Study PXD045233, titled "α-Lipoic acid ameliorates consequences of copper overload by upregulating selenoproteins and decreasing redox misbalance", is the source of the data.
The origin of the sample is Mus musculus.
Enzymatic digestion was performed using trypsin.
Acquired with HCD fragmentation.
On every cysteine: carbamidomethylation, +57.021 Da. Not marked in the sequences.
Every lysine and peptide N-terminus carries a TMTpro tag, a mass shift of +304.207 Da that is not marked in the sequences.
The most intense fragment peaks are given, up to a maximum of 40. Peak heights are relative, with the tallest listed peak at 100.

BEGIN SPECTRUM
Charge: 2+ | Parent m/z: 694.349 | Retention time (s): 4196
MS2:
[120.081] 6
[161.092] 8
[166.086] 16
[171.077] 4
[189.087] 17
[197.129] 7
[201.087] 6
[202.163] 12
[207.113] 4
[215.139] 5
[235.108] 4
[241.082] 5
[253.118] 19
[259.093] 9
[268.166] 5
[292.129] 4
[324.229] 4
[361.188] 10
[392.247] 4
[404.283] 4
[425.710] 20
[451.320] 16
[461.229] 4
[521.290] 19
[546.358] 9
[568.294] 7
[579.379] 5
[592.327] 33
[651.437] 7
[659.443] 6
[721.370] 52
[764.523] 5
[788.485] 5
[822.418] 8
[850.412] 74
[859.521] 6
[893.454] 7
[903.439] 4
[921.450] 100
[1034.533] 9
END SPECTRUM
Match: SEAEEAITSF, 99%
Modified residues: only the fixed ones
Monoisotopic mass: 1386.6839 Da
Bonds covered: 9 of 9
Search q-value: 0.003
Source protein: ELAV-like protein 1 (Elavl1, P70372)
Location: 158-167
Assigned peaks: 166.086 is y1, 253.118 is y2, 392.247 is b1, 521.290 is b2, 592.327 is b3, 721.370 is b4, 850.412 is b5, 921.450 is b6, 1034.533 is b7, 235.108 is y2-H2O, 903.439 is b6-H2O, 822.418 is a5, 893.454 is a6, 161.092 is int. TS-CO, 171.077 is int. TS-H2O, 189.087 is int. TS, 197.129 is int. IT-H2O, 201.087 is int. EA, 215.139 is int. IT, 241.082 is int. EE-H2O, 259.093 is int. EE, 120.081 is imm F